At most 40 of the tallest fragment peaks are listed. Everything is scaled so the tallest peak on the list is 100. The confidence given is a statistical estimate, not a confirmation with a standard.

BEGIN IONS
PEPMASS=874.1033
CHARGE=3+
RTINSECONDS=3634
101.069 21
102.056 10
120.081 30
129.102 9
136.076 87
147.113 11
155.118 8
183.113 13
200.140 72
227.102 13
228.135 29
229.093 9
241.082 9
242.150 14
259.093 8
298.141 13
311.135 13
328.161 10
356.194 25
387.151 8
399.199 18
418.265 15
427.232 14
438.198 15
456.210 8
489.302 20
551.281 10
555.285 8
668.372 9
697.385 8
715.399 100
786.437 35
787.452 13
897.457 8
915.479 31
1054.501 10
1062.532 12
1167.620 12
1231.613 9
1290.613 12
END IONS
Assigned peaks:
mz,ion
147.113,y1+ +K
418.265,y4+ +GTI
489.302,y5+ +A
715.399,y7+ +PE
786.437,y8+ +A
915.479,y9+ +E
1062.532,y10+ +F
1290.613,y12+ +NN
228.135,b2+ +NI
356.194,b3+ +Q
427.232,b4+ +A
555.285,b5+ +Q
668.372,b6+ +L
1054.501,b9+ +QEE
129.102,y1-H2O+
697.385,y7-H2O+
897.457,y9-H2O+
200.140,a2+
227.102,int(PE)
229.093,int(NN)
241.082,int(EE-H2O)
242.150,int(IQ)
259.093,int(EE)
298.141,int(EAP)
328.161,int(QAQ)
387.151,int(QEE)
456.210,int(PEAGT)
102.056,Imm-E
120.081,Imm-F
136.076,Imm-Y
Peptide: NIQAQLQEEYLNNFEAPEAGTIK (confidence 99%)
Mods: none | Molecular formula: C115H178N30O40 | Share of listed intensity explained: 83% | Backbone bonds with an ion: 14 of 22 | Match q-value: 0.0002 | Source protein: Cytidylate kinase (cmk, S6A0W4) | Measured neutral mass: 2619.288 Da

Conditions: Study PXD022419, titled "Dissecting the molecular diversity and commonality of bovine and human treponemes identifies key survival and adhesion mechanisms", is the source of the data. Experimental condition: organism: Treponema pedis; material: cell pellet. Enzymatic digestion was performed using trypsin. Data acquired on Q Exactive.